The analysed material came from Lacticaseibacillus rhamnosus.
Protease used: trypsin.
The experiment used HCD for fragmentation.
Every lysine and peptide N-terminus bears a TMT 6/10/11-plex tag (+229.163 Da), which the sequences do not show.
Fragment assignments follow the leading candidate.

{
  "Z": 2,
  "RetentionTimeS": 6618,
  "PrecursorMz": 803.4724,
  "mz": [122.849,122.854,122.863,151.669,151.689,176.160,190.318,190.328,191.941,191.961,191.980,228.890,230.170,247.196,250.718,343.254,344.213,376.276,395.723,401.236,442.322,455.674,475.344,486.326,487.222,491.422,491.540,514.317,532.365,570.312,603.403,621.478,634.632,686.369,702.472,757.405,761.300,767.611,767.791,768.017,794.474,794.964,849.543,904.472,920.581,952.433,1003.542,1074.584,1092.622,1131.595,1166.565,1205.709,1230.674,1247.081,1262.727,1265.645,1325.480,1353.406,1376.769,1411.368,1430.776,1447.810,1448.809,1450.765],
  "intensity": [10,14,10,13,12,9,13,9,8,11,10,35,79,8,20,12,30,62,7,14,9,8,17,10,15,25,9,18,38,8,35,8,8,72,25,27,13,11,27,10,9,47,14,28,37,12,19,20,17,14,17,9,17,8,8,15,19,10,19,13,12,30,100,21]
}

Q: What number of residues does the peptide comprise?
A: Residue count: 12.

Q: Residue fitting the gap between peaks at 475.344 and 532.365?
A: The residue mass of glycine (G) is 57.021, which matches the gap of 57.021.

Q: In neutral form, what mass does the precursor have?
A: Multiplying (m/z − 1.00728) by 2 gives a neutral mass of 1604.930 Da.

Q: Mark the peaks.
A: 376.276 = y1 +K; 475.344 = y2 +V; 532.365 = y3 +G; 603.403 = y4 +A; 702.472 = y5 +V; 849.543 = y6 +F; 920.581 = y7 +A; 1092.622 = y9 +GD; 1205.709 = y10 +L; 1262.727 = y11 +G; 344.213 = b1 +N; 401.236 = b2 +G; 514.317 = b3 +L; 686.369 = b5 +GD; 757.405 = b6 +A; 904.472 = b7 +F; 1003.542 = b8 +V; 1074.584 = b9 +A; 1131.595 = b10 +G; 1230.674 = b11 +V; 486.326 = a3; 794.474 = parent-H2O²⁺; 794.964 = parent-NH3²⁺; 230.170 = tag ion

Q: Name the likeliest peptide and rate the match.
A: NGLGDAFVAGVK, confident